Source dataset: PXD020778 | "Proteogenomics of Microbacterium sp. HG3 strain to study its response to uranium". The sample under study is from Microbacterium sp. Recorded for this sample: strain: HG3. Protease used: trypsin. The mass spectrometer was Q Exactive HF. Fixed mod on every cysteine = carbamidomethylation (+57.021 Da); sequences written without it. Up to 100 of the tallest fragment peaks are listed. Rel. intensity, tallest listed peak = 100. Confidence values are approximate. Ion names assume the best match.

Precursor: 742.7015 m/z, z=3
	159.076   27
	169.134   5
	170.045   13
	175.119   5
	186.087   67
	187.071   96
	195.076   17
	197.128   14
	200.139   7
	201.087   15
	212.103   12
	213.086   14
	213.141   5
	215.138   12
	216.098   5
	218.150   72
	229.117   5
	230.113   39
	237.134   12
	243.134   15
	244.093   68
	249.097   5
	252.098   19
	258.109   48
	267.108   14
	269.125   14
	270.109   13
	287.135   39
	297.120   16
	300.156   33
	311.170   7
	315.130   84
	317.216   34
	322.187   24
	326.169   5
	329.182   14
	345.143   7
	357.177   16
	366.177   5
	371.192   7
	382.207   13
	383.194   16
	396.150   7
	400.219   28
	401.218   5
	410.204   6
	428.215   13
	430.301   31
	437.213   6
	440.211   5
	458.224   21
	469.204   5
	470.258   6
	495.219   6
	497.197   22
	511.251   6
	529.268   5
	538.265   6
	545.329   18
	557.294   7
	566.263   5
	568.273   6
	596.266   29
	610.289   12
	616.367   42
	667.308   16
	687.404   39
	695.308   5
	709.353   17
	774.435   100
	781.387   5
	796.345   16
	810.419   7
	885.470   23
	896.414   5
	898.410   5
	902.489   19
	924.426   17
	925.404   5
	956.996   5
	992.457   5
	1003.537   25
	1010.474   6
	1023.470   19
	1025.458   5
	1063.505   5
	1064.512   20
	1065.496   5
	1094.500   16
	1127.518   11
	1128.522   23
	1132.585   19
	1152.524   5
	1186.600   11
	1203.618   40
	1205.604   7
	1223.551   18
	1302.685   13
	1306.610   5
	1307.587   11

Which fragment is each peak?
218.150 -> y2 | 317.216 -> y3 | 430.301 -> y4 | 545.329 -> y5 | 616.367 -> y6 | 687.404 -> y7 | 774.435 -> y8 | 902.489 -> y9 | 1003.537 -> y10 | 1132.585 -> y11 | 1203.618 -> y12 | 1302.685 -> y13 | 186.087 -> b3 | 315.130 -> b4 | 428.215 -> b5 | 529.268 -> b6 | 1023.470 -> b10 | 1094.500 -> b11 | 1223.551 -> b12 | 200.139 -> y2-H2O | 885.470 -> y9-NH3 | 1186.600 -> y12-NH3 | 297.120 -> b4-H2O | 410.204 -> b5-H2O | 511.251 -> b6-H2O | 1306.610 -> b13-H2O | 287.135 -> a4 | 400.219 -> a5 | 159.076 -> int. SA | 187.071 -> int. GE | 197.128 -> int. LT-H2O | 201.087 -> int. AE | 212.103 -> int. TQ-H2O | 215.138 -> int. LT | 216.098 -> int. QS | 229.117 -> int. DL | 230.113 -> int. TQ | 237.134 -> int. HV | 243.134 -> int. EL | 244.093 -> int. GGE | 249.097 -> int. EH-H2O | 258.109 -> int. AAD | 267.108 -> int. EH | 300.156 -> int. GEL | 357.177 -> int. GGEL | 366.177 -> int. EHV | 371.192 -> int. AADL | 396.150 -> int. EEH | 437.213 -> int. EHVA | 495.219 -> int. EEHV | 497.197 -> int. TEEH

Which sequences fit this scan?
1. AGGELTEEHVAETQSAADLVAK (99%)

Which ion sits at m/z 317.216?
The ion at m/z 317.216 is y3, corresponding to the last 3 residues (VAK), charge 1+.